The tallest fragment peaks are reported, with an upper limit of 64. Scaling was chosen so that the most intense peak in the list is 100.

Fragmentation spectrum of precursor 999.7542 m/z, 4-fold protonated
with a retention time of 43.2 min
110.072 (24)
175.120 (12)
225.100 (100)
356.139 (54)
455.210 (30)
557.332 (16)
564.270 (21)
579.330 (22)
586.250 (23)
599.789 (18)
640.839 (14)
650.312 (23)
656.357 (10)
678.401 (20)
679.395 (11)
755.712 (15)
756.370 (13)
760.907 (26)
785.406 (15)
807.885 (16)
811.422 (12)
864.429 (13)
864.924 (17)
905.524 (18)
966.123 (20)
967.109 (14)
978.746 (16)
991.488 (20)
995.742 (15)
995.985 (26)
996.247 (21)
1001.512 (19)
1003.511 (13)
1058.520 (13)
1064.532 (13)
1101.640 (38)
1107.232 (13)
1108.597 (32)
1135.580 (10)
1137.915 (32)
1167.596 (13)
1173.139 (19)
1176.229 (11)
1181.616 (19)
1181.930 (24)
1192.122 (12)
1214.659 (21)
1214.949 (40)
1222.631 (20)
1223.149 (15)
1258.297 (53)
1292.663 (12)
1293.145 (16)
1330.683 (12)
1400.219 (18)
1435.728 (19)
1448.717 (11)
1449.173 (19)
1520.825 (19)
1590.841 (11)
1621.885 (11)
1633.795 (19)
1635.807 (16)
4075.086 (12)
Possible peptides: {"SHMVMPHGIHATISDLVTQAHVGMDNDPVNLVFSAVR": "90%"}
Mods: none | Molecular formula: C173H275N51O52S3 | Theoretical neutral mass: 3994.9604 Da | Precursor error: +6.8 ppm | Intensity explained: 37% | Measured neutral mass: 3994.988 Da | Residues the ladder does not order: S1-H2, P6-H10, S14-D15, V17-V22, G23-D27, P28-V29, N30-L31, F33-V36
Ions assigned: 110.072 -> immonium H, 175.120 -> y1, 225.100 -> b2, 356.139 -> b3, 455.210 -> b4, 564.270 -> b10^2, 579.330 -> y5, 586.250 -> b5, 599.789 -> b11^2, 650.312 -> b12^2, 678.401 -> y6, 807.885 -> b15^2, 864.429 -> b16^2, 864.924 -> b16^2+i, 905.524 -> y8, 1101.640 -> y10, 1292.663 -> y24^2, 1633.795 -> y15

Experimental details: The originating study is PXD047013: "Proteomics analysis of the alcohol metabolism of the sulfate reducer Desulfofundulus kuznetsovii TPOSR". Biological source: Desulfofundulus sp. TPOSR. Experimental condition: strain: TPOSR (DSM 110707); genome: GCF_011393055.1; material: cells; treatment: lactate (20 mM) as electron donor; time: mid-exponential phase. Proteins were cut into peptides with trypsin. The instrument in this experiment was Orbitrap Exploris 480; ions were fragmented by HCD.